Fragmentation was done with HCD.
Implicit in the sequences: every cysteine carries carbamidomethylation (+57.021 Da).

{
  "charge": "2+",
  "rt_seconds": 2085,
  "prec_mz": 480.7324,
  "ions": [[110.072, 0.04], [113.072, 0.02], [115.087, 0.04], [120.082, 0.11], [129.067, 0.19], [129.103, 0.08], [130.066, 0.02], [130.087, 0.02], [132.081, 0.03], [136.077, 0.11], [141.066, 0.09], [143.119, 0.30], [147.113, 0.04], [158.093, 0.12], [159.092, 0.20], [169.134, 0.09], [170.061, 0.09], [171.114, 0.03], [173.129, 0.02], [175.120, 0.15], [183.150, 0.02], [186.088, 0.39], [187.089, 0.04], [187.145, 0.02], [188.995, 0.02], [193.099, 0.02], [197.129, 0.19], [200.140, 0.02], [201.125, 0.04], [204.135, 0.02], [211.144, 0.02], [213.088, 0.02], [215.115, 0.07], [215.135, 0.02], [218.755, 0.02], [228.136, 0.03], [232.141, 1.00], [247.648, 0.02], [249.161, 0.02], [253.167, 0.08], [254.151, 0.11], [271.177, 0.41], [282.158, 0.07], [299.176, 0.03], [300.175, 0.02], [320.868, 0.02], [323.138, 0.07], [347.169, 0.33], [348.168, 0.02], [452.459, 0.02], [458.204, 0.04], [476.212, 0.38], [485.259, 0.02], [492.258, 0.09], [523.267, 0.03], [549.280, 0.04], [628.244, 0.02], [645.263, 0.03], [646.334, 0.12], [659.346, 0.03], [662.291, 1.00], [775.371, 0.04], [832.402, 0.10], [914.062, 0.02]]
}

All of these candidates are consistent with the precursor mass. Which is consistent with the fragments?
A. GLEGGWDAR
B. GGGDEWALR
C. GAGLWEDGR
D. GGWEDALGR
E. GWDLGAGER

Answer: C
Looking at matched b and y ions, we get 2 for A, 1 for B, 10 for C, 2 for D and 1 for E.

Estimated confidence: 99%
Annotated peaks: 129.067 b2, 143.119 internal-GL-CO, 158.093 a3, 159.092 immonium W, 171.114 internal-GL, 175.120 y1, 186.088 b3, 215.115 y2-NH3, 232.141 y2, 271.177 a4, 299.176 b4, 300.175 internal-LW, 323.138 y5-NH3²⁺, 347.169 y3, 458.204 y4-H2O, 476.212 y4, 645.263 y5-NH3, 662.291 y5, 775.371 y6, 832.402 y7